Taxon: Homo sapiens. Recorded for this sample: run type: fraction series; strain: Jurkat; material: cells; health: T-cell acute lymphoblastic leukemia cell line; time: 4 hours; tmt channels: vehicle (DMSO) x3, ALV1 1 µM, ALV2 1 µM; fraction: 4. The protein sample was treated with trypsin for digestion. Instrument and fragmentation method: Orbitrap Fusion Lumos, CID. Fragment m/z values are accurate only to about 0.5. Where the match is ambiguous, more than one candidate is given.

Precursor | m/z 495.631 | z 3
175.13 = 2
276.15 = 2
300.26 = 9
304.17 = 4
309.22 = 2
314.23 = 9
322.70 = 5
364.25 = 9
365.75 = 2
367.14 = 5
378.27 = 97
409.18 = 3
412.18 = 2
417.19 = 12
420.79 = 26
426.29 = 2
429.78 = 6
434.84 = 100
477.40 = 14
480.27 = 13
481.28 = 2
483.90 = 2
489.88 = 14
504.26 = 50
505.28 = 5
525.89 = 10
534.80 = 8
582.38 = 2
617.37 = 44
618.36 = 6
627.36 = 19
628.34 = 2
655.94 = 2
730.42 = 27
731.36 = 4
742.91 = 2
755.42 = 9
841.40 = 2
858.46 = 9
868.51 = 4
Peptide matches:
  (+229.16)-HLFQLLSIER (firm)
PTMs: a TMT 6/10/11-plex tag on the N-terminus
Formula: C66[13C]4H114N17[15N]O17
Intensity explained: 92%
Source protein: Golgi-specific brefeldin A-resistance guanine nucleotide exchange factor 1 (GBF1, Q92538)
Protein positions: 461-470
Species: Homo sapiens
Stretches of unproven order: none
Fragment matches:
  175.13 y1+ +R
  304.17 y2+ +E
  417.19 y3+ +I
  504.26 y4+ +S
  617.37 y5+ +L
  730.42 y6+ +L
  365.75 y6++
  858.46 y7+ +Q
  429.78 y7++
  367.14 b1+ +(+229.16)-H
  480.27 b2+ +L
  627.36 b3+ +F
  314.23 b3++
  755.42 b4+ +Q
  378.27 b4++
  868.51 b5+ +L
  434.84 b5++
  534.80 b7++ +LS
  655.94 b9++ +IE
  300.26 y5-H2O++
  420.79 y7-H2O++
  525.89 b7-H2O++
  582.38 b8-H2O++
  489.88 precursor-H2O+++
  481.28 b2+ isotope
  505.28 y4+ isotope
  618.36 y5+ isotope
  628.34 b3+ isotope
  731.36 y6+ isotope